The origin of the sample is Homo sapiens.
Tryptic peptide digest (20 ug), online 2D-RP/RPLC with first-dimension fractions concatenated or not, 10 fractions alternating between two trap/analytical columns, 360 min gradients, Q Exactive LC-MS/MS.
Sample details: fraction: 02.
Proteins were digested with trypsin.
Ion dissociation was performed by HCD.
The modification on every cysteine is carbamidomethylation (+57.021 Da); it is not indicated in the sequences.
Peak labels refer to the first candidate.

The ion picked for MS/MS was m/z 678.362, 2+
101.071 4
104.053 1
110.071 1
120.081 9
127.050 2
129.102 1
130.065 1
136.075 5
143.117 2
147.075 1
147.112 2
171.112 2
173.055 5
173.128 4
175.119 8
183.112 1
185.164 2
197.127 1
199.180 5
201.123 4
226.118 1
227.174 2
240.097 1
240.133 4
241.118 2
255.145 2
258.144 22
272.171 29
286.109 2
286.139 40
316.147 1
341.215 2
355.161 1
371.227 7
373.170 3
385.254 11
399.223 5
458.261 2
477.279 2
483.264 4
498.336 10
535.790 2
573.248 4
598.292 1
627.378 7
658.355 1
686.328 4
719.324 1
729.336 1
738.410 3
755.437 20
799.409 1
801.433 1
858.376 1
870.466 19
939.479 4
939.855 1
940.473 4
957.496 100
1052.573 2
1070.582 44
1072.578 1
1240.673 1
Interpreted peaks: y8 = 957.496; y9 = 1070.582; b3 = 286.139; y2 = 272.171; a3 = 258.144; y6 = 755.437; y7 = 870.466; y3 = 385.254; y4 = 498.336; y1 = 175.119; a4 = 371.227; y5 = 627.378; b4 = 399.223; b2 = 173.055; int(II-CO) = 199.180; imm Q = 101.071; int(IS) = 201.123; y8-NH3 = 940.473; int(IS-CO) = 173.128; y8-H2O = 939.479; y6-NH3 = 738.410; int(GI-CO) = 143.117; int(II) = 227.174; y9-H2O = 1052.573; int(GI) = 171.112; y2-NH3 = 255.145; y9²⁺ = 535.790; b8 = 858.376; int(ISD) = 316.147; b7 = 729.336; int(IS-H2O) = 183.112; y11 = 1240.673
Match: N[Deamidated]GIISDQELLPR
Confidence: 0.99
Runners-up: none found
Mods: deamidation on N1
Matched intensity: 85%
Protein: Myotubularin-related protein 10 (MTMR10, Q9NXD2)
Measured neutral mass: 1354.709 Da
Order not shown by the fragments: none